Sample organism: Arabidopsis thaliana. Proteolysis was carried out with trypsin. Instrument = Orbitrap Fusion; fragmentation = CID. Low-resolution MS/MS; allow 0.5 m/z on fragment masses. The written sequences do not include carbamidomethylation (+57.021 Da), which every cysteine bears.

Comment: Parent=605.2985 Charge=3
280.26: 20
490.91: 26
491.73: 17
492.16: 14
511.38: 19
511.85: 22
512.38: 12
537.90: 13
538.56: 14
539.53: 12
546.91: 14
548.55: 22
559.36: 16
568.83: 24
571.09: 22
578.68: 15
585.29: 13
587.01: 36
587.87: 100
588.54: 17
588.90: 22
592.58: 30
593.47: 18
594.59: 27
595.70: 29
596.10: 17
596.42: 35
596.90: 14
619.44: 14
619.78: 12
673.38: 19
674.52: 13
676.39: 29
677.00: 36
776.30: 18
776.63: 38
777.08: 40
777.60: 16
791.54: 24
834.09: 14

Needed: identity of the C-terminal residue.
R (arginine).

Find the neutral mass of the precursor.
Evaluating 3 × (m/z − 1.00728) gives 1812.874 Da.

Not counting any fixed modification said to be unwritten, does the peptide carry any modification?
No, nothing to report.

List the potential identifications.
FDSINSSKDFGGPSLSR
Certainty: near certain

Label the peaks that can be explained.
559.36: y5+, 673.38: y7+, 676.39: y13++, 776.63: y15++, 834.09: y16++, 677.00: b13++, 777.08: b15++, 619.44: y12++ or b12-H2O++

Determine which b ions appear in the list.
b13 and b15.